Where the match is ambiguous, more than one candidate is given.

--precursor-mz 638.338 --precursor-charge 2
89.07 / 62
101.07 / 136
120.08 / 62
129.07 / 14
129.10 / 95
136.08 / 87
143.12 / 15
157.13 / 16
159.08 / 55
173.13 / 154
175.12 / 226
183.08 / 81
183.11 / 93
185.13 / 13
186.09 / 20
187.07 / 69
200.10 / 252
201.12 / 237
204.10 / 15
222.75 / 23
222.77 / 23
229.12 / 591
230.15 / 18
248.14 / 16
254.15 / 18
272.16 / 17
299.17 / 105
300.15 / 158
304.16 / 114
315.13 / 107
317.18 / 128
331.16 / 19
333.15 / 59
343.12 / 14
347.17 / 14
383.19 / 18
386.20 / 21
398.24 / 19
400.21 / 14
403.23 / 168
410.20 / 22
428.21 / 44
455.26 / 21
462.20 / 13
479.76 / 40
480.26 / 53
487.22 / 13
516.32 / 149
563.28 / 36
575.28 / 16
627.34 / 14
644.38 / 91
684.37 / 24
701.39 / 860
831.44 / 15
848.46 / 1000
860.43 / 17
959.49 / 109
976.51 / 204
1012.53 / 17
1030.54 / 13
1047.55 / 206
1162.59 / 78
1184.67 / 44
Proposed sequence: LDAQFGQIVER
Estimated confidence: 99%
Modified residues: none
Molecular formula: C56H90N16O18
Share of listed intensity explained: 82%
Bond coverage: 10 of 10
Observed mass: 1274.661 Da
Peak annotations: 101.07: Q immonium, 120.08: F immonium, 159.08: internal DA-CO, 175.12: y1, 186.09: internal GQ, 187.07: internal DA, 200.10: internal AQ, 201.12: a2, 229.12: b2, 272.16: a3, 299.17: internal GQI, 300.15: b3, 304.16: y2, 315.13: internal DAQ, 333.15: internal QFG, 347.17: internal AQF, 386.20: y3-NH3, 398.24: internal GQIV, 403.23: y3, 410.20: b4-H2O, 428.21: b4, 462.20: internal DAQF, 479.76: y8-H2O²⁺, 516.32: y4, 575.28: b5, 644.38: y5, 684.37: y6-NH3, 701.39: y6, 831.44: y7-NH3, 848.46: y7, 959.49: y8-NH3, 976.51: y8, 1030.54: y9-NH3, 1047.55: y9, 1162.59: y10

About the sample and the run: The origin of the sample is Verticillium dahliae JR2. Conditions of this sample: strain: JR2; material: mycelium; medium: simulated xylem medium; time: 2 days; extract: GFP pull-down eluate. Digestion was done with trypsin. Instrument = Q Exactive HF. Fragment peaks have been charge-reduced to 1+ wherever their charge could be determined.